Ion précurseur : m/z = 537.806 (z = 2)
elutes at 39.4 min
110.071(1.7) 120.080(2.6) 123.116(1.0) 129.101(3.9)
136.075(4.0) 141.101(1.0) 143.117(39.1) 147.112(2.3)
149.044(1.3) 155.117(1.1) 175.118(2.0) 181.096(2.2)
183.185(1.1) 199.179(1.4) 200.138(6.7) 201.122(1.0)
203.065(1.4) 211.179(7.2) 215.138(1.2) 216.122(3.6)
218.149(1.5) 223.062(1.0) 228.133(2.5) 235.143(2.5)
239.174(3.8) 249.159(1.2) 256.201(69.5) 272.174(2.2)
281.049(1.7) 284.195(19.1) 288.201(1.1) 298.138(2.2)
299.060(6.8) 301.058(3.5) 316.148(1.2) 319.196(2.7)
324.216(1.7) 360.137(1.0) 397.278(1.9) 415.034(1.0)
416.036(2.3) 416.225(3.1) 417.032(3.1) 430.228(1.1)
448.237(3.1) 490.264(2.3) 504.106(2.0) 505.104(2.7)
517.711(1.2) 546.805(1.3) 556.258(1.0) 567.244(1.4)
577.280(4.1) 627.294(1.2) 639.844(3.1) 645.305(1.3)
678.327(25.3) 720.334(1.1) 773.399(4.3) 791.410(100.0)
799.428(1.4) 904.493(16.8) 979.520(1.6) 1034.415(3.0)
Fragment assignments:
| m/z | ion |
|---|---|
| 129.101 | y(1)-H2O |
| 143.117 | a(1) |
| 147.112 | y(1) |
| 200.138 | y(2)-H2O |
| 201.122 | y(2)-NH3 |
| 215.138 | internal-IT |
| 218.149 | y(2) |
| 256.201 | a(2) |
| 284.195 | b(2) |
| 319.196 | y(3) |
| 360.137 | internal-TEE |
| 397.278 | b(3) |
| 430.228 | y(4)-H2O |
| 448.237 | y(4) |
| 577.280 | y(5) |
| 678.327 | y(6) |
| 773.399 | y(7)-H2O |
| 791.410 | y(7) |
| 904.493 | y(8) |
Likeliest peptide: [+57.0215]-LIITEETAK (85%)
PTMs: carbamidomethylation on the N-terminus
Calculated mass: 1073.5968 Da
Explained intensity: 76%
Cleavages seen: 8 of 8
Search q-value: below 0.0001
Protein match: Phenylalanine--tRNA ligase beta subunit (FARSB, Q9NSD9)
Species: Homo sapiens

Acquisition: Material from Homo sapiens was analysed. Digestion was done with trypsin. Instrument used: Orbitrap Fusion Lumos. Fragmentation used: HCD.